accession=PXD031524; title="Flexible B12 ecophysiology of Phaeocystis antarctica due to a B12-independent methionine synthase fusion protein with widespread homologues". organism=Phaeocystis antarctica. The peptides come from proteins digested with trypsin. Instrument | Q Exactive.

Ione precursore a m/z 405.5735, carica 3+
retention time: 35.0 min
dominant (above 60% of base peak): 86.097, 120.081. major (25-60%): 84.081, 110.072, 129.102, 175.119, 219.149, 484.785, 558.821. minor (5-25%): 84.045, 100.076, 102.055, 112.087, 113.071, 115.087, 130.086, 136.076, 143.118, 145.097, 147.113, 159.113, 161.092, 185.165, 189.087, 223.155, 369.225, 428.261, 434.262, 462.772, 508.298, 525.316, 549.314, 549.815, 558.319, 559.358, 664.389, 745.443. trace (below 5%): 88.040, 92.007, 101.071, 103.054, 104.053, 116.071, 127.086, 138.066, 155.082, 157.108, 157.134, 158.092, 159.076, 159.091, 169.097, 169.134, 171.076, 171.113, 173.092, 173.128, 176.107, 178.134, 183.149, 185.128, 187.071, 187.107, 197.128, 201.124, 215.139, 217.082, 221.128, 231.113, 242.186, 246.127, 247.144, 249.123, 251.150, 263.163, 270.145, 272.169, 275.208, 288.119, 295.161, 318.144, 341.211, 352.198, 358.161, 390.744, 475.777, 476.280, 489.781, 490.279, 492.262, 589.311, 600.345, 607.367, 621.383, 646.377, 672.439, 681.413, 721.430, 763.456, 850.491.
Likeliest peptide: VFTSVGVRPPR (prob. 0.99)
Modified residues: none
Calculated monoisotopic mass: 1213.6931 Da
Share of listed intensity explained: 43%
Cleavages seen: 9 of 10
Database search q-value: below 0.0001
Protein: Vesicle-fusing ATPase (PANT1444_LOCUS8166, A0A7S0EJ99)
Observed mass: 1213.699 Da
Residues the ladder does not order: G6-V7
Ion assignments: {"112.09": "immonium R-NH3", "120.08": "immonium F", "157.11": "y1-H2O", "158.09": "y1-NH3", "159.11": "int(SV-CO)", "161.09": "int(TS-CO)", "169.10": "int(SV-H2O)", "171.08": "int(TS-H2O)", "175.12": "y1", "187.11": "int(SV)", "189.09": "int(TS)", "219.15": "a2", "221.13": "int(FT-CO)", "231.11": "int(FT-H2O)", "247.14": "b2", "249.12": "int(FT)", "263.16": "y4++", "272.17": "y2", "341.21": "y6++", "352.20": "y3-NH3", "369.23": "y3", "390.74": "y7++", "434.26": "y8++", "475.78": "y9-H2O++", "484.79": "y9++", "508.30": "y4-NH3", "549.31": "y10-H2O++", "558.32": "y10++", "607.37": "y5-NH3", "664.39": "y6-NH3", "681.41": "y6", "763.46": "y7-NH3", "850.49": "y8-NH3"}